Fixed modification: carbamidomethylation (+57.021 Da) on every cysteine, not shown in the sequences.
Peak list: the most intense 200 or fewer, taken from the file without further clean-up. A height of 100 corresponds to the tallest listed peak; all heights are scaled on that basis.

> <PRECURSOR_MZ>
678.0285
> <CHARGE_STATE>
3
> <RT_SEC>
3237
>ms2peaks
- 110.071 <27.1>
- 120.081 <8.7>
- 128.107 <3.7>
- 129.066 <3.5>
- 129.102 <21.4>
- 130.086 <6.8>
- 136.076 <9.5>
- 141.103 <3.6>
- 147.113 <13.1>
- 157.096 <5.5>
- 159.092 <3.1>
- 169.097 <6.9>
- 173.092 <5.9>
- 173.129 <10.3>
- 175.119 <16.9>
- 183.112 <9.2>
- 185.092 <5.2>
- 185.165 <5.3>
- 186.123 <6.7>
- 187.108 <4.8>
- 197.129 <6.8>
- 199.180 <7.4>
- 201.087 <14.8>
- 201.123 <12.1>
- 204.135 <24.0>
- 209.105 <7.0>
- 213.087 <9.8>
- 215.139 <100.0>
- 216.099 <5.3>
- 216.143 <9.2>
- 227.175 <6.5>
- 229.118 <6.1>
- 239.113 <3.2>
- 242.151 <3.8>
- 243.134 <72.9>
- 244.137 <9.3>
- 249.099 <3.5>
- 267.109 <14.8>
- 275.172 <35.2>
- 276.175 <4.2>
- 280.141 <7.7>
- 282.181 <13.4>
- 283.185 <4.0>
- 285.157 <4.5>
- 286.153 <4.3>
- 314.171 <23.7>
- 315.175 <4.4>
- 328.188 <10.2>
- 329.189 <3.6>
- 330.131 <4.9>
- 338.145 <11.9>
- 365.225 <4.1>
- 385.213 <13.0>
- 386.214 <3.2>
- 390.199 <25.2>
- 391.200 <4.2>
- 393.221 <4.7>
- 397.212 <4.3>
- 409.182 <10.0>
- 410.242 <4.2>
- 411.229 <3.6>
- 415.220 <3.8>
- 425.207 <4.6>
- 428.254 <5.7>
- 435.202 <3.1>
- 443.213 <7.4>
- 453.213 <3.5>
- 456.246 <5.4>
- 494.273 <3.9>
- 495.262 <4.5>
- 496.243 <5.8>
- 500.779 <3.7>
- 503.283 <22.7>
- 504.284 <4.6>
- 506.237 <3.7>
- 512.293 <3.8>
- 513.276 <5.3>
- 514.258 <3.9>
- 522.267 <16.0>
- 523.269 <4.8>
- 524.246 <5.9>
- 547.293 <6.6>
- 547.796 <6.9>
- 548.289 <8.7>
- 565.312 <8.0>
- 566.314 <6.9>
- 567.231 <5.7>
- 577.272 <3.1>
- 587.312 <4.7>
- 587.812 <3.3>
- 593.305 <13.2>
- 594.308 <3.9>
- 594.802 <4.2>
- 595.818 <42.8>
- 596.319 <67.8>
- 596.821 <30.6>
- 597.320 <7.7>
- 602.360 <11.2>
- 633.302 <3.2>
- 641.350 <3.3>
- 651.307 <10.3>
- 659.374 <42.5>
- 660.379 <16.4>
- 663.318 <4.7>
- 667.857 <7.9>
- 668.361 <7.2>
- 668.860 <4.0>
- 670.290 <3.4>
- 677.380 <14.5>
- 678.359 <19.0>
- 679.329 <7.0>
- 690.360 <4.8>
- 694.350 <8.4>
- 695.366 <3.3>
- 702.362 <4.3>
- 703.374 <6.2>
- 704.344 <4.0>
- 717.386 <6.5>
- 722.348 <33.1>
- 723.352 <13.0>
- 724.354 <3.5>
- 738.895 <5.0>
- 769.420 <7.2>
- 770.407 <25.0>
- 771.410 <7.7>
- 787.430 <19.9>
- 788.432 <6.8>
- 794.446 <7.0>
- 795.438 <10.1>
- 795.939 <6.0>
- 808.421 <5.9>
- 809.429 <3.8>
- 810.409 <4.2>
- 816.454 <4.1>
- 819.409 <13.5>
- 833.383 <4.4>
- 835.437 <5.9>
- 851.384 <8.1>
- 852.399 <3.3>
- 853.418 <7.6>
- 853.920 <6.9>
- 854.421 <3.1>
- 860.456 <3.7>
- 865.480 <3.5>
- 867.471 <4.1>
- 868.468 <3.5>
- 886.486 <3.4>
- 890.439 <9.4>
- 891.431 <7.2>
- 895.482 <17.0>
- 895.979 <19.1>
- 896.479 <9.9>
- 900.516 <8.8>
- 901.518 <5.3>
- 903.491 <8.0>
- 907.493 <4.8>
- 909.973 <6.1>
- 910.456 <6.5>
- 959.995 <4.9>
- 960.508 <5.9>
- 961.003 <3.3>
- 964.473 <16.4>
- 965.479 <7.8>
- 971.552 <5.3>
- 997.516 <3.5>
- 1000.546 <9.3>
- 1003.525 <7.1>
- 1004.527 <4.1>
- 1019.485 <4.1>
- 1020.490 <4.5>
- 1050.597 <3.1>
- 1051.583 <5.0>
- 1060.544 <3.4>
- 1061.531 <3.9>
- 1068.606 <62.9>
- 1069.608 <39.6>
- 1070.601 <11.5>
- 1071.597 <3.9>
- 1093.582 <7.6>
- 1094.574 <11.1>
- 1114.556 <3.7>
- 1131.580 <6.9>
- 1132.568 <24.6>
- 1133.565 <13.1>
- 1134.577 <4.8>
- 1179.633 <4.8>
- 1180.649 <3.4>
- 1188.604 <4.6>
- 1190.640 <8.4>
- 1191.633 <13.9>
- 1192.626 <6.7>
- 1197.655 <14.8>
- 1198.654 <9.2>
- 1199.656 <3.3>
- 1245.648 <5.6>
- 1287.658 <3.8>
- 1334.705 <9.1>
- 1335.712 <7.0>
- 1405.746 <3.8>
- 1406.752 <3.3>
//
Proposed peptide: LEAELAAHEPAIQGVLDAGK [very strong, 99%]
Mods: none
Chemical formula: C89H146N24O30
Precursor error: +0.0 ppm
Intensity explained: 58%
Backbone bonds with an ion: 18 of 19
Protein: Spectrin alpha chain, non-erythrocytic 1 (SPTAN1, G1T346)
Residues: 1857-1876
Taxon: Oryctolagus cuniculus
Measured neutral mass: 2031.064 Da
Order not shown by the fragments: G14-V15
Identified fragments: 215.139 a2+, 243.134 b2+, 1068.606 y11+, 659.374 y7+, 1069.608 y11+ 13C, 275.172 y3+, 110.071 imm(H), 390.199 y4+, 770.407 y8-NH3+, 1132.568 b11+, 204.135 y2+, 314.171 b3+, 503.283 y5+, 129.102 y1-H2O+, 787.430 y8+, 895.979 y18++ 13C, 895.482 y18++, 660.379 y7+ 13C, 964.473 b9+, 522.267 b10-H2O++, 267.109 int(HE), 1197.655 y12+, 201.087 int(EA), 282.181 int(PAI), 147.113 y1+, 1133.565 b11+ 13C, 385.213 y8-H2O++, 201.123 int(LD-CO), 338.145 int(AHE), 328.188 int(VLD), 795.438 y16++, 409.182 int(AAHE), 896.479 y18++ 13C2, 244.137 b2+ 13C, 1198.654 y12+ 13C, 216.143 a2+ 13C, 1334.705 y13+, 900.516 y9+, 667.857 y13++, 965.479 b9+ 13C, 280.141 int(AAH), 597.320 y18+++, 771.410 y8-NH3+ 13C, 443.213 b4+, 769.420 y8-H2O+, 668.361 y13++ 13C, 1335.712 y13+ 13C, 209.105 int(AH), 169.097 int(PA), 130.086 y1-NH3+, 788.432 y8+ 13C, 186.123 y2-H2O+, 703.374 y14++, 229.118 int(LD), 795.939 y16++ 13C, 835.437 b8+, 173.092 int(EA-CO), 1245.648 b12+, 157.096 int(GV), 971.552 y10+, 901.518 y9+ 13C, 738.895 y15++, 1051.583 y11-NH3+, 959.995 y19++, 330.131 int(EAE), 1134.577 b11+ 13C2, 187.108 y2-NH3+, 1179.633 y12-H2O+, 504.284 y5+ 13C, 425.207 b4-H2O+, 285.157 int(QGV), 315.175 b3+ 13C, 276.175 y3+ 13C, 391.200 y4+ 13C, 410.242 int(PAIQ), 283.185 int(PAI) 13C, 668.860 y13++ 13C2, 1061.531 b10+, 415.220 a4+, 1405.746 y14+, 242.151 int(IQ), 1114.556 b11-H2O+, 329.189 int(VLD) 13C, 141.103 int(PA-CO), 129.066 int(AG), 249.099 int(HE-H2O), 1199.656 y12+ 13C2, 1406.752 y14+ 13C, 239.113 int(HE-CO), 1050.597 y11-H2O+, 435.202 int(AHEP)

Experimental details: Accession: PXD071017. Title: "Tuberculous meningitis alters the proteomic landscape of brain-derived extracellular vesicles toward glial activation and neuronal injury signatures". The biological material was derived from Oryctolagus cuniculus. Sample conditions: material: brain-derived extracellular vesicles. Protein cleavage by trypsin. Spectrometer: Orbitrap Exploris 240.